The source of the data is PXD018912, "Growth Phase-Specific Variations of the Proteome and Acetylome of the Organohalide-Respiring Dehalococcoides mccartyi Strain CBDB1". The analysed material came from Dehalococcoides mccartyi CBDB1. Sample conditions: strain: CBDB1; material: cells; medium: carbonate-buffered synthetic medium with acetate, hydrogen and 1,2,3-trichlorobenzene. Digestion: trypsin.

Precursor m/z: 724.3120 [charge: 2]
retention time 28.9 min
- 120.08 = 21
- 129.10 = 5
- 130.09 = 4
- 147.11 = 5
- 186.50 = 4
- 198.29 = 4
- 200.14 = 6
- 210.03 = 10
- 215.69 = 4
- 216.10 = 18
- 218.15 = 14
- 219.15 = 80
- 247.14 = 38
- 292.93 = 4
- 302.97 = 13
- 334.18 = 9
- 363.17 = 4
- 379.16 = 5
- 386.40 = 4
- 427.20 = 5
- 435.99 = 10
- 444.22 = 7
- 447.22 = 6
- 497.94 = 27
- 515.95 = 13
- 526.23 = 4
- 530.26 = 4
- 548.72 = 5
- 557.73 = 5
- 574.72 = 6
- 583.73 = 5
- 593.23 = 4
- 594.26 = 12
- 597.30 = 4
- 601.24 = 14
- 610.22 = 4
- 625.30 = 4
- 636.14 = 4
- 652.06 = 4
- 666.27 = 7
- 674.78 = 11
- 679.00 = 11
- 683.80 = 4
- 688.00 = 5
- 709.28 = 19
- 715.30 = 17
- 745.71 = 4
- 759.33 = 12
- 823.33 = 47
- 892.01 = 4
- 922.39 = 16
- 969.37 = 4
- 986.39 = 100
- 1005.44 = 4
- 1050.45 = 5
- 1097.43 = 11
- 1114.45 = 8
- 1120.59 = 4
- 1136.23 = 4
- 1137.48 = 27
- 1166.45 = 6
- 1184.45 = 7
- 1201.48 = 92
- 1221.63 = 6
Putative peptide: VFSQYNDM[Oxidation]NDAK
P(correct): 0.99
Modified residues: oxidation on M8; Formula: C61H90N16O23S; Matched intensity: 79%; Bonds covered: 10 of 11; From protein: Enoyl-[acyl-carrier-protein] reductase [NADH] (fabI, A0A916NZT6); Location: 159-170; Protein's organism: Dehalococcoides mccartyi; Measured neutral mass: 1446.609 Da
Peaks accounted for:
147.11 y1
218.15 y2
447.22 y4
594.26 y5
709.28 y6
823.33 y7
986.39 y8
1114.45 y9
557.73 y9++
1201.48 y10
601.24 y10++
674.78 y11++
247.14 b2
334.18 b3
625.30 b5
129.10 y1-H2O
130.09 y1-NH3
200.14 y2-H2O
530.26 y5-CH4SO
759.33 y7-CH4SO
922.39 y8-CH4SO
969.37 y8-NH3
1050.45 y9-CH4SO
548.72 y9-H2O++
1137.48 y10-CH4SO
1184.45 y10-NH3
666.27 y11-NH3++
444.22 b4-H2O
1097.43 b9-H2O
219.15 a2
597.30 a5
715.30 precursor-H2O++
216.10 int. SQ
363.17 int. FSQ
379.16 int. SQY
526.23 int. FSQY
120.08 imm. F